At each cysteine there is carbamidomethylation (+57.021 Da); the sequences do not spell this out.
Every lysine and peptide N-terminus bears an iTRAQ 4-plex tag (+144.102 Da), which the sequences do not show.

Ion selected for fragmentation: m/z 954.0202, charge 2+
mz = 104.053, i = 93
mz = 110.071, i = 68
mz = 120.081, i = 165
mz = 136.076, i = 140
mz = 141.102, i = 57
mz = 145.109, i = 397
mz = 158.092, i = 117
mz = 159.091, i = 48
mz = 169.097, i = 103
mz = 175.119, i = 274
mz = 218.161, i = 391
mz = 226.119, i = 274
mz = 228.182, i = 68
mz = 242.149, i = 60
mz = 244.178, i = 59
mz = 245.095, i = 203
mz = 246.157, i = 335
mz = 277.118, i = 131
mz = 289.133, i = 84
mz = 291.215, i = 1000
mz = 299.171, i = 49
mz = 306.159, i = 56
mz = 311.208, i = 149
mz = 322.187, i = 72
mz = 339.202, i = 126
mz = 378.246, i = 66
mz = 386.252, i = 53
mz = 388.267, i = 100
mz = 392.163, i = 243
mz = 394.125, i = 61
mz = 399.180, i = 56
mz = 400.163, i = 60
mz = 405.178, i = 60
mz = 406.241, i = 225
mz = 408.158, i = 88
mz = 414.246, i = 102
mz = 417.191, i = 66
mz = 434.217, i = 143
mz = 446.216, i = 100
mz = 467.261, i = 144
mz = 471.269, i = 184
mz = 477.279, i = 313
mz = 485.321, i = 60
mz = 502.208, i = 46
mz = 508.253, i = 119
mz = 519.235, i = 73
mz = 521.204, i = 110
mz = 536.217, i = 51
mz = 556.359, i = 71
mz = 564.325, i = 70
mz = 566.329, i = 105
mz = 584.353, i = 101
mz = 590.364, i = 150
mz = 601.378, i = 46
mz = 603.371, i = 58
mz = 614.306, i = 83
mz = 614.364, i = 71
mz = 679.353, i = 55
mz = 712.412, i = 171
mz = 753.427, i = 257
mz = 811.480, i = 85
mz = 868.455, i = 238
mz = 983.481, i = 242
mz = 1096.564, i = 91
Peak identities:
291.22	y1+ +K
406.24	y2+ +D
477.28	y3+ +A
590.36	y4+ +L
753.43	y5+ +Y
868.46	y6+ +D
983.48	y7+ +N[+0.9840]
1096.56	y8+ +L
246.16	b1+ +T
414.25	b3+ +PA
471.27	b4+ +G
584.35	b5+ +L
712.41	b6+ +Q
811.48	b7+ +V
218.16	a1+
386.25	a3+
556.36	a5+
141.10	internal PA-CO
169.10	internal PA
226.12	internal PAG
242.15	internal LQ
299.17	internal GLQ
339.20	internal PAGL
394.13	internal N[+0.9840]DY
467.26	internal PAGLQ
566.33	internal PAGLQV
136.08	imm. Y
145.11	whole tag
Proposed peptides:
1. TPAGLQVLN[+0.9840]DYLADK, probability 99%
Elemental formula: C80[13C]6H139N19[15N]2O27 | Calculated mass: 1906.0291 Da | Explained intensity: 62% | Precursor neutral mass: 1906.026 Da | Order not shown by the fragments: P2-A3

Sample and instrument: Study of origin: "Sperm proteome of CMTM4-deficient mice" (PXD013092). Organism(s): Mus musculus. The sample: material: sperm; itraq mix: Cmtm4 knockout and wild type. Enzymatic digestion was performed using trypsin. The instrument was Q Exactive.